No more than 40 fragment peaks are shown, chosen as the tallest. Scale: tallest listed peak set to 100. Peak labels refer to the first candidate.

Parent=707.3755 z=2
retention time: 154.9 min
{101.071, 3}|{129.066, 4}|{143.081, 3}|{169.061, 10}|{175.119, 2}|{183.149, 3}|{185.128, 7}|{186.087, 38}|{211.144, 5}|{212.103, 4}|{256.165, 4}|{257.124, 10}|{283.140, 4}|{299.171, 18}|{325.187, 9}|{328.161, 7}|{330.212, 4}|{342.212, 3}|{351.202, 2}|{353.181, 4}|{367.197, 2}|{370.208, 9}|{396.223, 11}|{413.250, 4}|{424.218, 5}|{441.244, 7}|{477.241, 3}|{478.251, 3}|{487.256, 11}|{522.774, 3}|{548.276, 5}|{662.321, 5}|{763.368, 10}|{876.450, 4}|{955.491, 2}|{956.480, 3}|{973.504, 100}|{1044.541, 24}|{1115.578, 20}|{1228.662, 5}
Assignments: {"101.071": "imm Q", "143.081": "int AA", "169.061": "b2-NH3", "175.119": "y1", "183.149": "int PL-CO", "185.128": "int LA", "186.087": "b2", "211.144": "int PL", "256.165": "int LAA", "299.171": "b3", "342.212": "a4", "353.181": "b4-NH3", "370.208": "b4", "413.250": "a5", "424.218": "b5-NH3", "441.244": "b5", "477.241": "y4", "478.251": "y9-H2O++", "487.256": "y9++", "522.774": "y10++", "548.276": "y5", "662.321": "y6", "763.368": "y7", "876.450": "y8", "955.491": "y9-H2O", "956.480": "y9-NH3", "973.504": "y9", "1044.541": "y10", "1115.578": "y11", "1228.662": "y12"}
Assignment: GQLAAPLTNASSQR (confidence 99%)
Modifications: none; Calculated mass: 1412.7372 Da; Error: -0.5 ppm; Organism: Homo sapiens; Observed mass: 1412.736 Da; Residues whose order the peaks leave open: G1-Q2, S11-Q13

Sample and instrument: organism=Homo sapiens. Proteins were subjected to digestion with trypsin. Fragmentation = HCD.